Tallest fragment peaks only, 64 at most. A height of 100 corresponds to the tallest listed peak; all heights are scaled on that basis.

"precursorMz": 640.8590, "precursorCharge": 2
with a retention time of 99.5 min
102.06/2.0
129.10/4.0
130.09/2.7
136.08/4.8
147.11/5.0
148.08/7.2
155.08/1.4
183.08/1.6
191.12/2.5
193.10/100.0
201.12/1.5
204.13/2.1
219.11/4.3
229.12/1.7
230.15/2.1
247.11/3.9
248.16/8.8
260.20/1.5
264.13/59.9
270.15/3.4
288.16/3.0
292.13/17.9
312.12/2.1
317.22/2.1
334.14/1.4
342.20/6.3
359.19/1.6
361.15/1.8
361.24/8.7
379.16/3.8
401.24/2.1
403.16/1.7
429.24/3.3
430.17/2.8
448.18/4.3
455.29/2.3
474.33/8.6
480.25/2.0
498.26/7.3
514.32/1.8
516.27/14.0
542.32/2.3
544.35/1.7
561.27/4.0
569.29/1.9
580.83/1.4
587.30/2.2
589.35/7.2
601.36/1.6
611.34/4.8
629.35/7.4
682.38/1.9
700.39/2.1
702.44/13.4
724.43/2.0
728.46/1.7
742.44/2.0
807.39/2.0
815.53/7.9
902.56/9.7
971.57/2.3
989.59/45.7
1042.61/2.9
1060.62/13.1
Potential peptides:
1. (cam)-YASSIIDIITK - 0.75
Measured neutral mass: 1279.703 Da
Annotation:
193.10  a(1)
264.13  a(2)
989.59  y(9)
292.13  b(2)
702.44  y(6)
1060.62  y(10)
902.56  y(8)
248.16  y(2)
361.24  y(3)
474.33  y(4)
815.53  y(7)
589.35  y(5)
342.20  internal-IID
147.11  y(1)
136.08  imm(Y)
448.18  b(4)-H2O
129.10  y(1)-H2O
561.27  b(5)-H2O
379.16  b(3)
270.15  internal-SSI-H2O
429.24  internal-SIID
288.16  internal-SSI
1042.61  y(10)-H2O
130.09  y(1)-NH3
971.57  y(9)-H2O
455.29  internal-IIDI
230.15  y(2)-H2O
401.24  internal-SSII
807.39  b(7)
361.15  b(3)-H2O
229.12  internal-ID
359.19  internal-ASSI
201.12  internal-SI

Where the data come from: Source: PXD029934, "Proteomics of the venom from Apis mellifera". In terms of species, the sample is from Apis mellifera. The sample: material: crude venom. Proteolysis was carried out with trypsin. The spectra were recorded on Q Exactive HF-X.